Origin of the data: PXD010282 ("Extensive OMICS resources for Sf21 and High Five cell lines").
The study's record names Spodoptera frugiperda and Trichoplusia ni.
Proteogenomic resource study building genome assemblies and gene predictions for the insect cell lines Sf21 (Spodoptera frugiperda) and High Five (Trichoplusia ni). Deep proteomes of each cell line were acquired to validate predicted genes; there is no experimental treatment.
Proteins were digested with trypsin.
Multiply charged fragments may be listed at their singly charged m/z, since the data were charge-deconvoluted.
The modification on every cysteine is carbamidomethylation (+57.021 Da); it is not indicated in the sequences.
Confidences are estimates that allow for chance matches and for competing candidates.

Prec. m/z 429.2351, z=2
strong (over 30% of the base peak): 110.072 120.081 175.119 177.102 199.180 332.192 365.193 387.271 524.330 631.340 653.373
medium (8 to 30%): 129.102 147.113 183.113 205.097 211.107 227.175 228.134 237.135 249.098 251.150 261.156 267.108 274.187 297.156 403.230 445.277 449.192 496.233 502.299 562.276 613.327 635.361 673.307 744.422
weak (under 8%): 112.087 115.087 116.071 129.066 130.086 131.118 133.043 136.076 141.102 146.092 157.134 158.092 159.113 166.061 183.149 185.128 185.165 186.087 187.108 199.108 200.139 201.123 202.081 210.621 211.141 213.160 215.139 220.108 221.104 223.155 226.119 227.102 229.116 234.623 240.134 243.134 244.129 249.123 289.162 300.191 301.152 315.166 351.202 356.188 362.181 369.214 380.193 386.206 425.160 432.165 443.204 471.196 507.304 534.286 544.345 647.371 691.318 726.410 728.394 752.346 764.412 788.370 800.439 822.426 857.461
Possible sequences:
1. GFEHIVR - almost certain, 99%
Theoretical neutral mass: 856.4555 Da | Mass error: +0.1 ppm | Bond coverage: 6 of 6 | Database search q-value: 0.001 | Observed mass: 856.456 Da
Ions assigned: [(175.119, "y1"), (274.187, "y2"), (387.271, "y3"), (524.330, "y4"), (653.373, "y5"), (800.439, "y6"), (205.097, "b2"), (471.196, "b4"), (158.092, "y1-NH3"), (507.304, "y4-NH3"), (635.361, "y5-H2O"), (177.102, "a2"), (443.204, "a4"), (857.461, "parent"), (185.165, "internal IV-CO"), (213.160, "internal IV"), (223.155, "internal HI-CO"), (249.098, "internal EH-H2O"), (251.150, "internal HI"), (267.108, "internal EH"), (362.181, "internal EHI-H2O"), (380.193, "internal EHI"), (110.072, "immonium H"), (112.087, "immonium R-NH3"), (120.081, "immonium F")]